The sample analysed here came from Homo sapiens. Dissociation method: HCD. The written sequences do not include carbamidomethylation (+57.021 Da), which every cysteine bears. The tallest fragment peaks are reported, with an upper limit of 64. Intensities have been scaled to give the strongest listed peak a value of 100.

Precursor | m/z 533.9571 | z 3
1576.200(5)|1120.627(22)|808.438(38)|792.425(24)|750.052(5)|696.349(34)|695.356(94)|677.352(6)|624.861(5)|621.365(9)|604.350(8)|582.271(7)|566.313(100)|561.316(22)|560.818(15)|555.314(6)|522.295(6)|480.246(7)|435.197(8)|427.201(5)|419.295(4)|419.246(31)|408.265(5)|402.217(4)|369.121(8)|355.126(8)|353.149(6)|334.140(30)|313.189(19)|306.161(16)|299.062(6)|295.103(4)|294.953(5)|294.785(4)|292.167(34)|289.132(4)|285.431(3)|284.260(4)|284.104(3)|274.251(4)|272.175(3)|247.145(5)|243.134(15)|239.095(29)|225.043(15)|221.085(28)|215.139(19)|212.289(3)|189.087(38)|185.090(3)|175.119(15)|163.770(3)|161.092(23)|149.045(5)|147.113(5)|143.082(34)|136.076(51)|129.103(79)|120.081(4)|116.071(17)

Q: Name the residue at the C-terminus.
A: Arginine, i.e. R.

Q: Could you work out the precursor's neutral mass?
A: 1598.849 Da [(m/z − 1.00728) × 3].

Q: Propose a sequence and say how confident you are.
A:
* STYKPSKLEFLMR: 0.99

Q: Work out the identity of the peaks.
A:
- y4, 566.313
- y5, 695.356
- Y immonium, 136.076
- y6, 808.438
- b2, 189.087
- internal-YK, 292.167
- y3, 419.246
- b3-H2O, 334.140
- b7, 792.425
- a2, 161.092
- y9, 1120.627
- internal-LE-CO, 215.139
- internal-KPS, 313.189
- y2, 306.161
- internal-LE, 243.134
- y9++, 560.818
- y1, 175.119
- b4, 480.246
- internal-PSKLE, 555.314
- y10++, 624.861
- F immonium, 120.081
- y2-NH3, 289.132
- y3-NH3, 402.217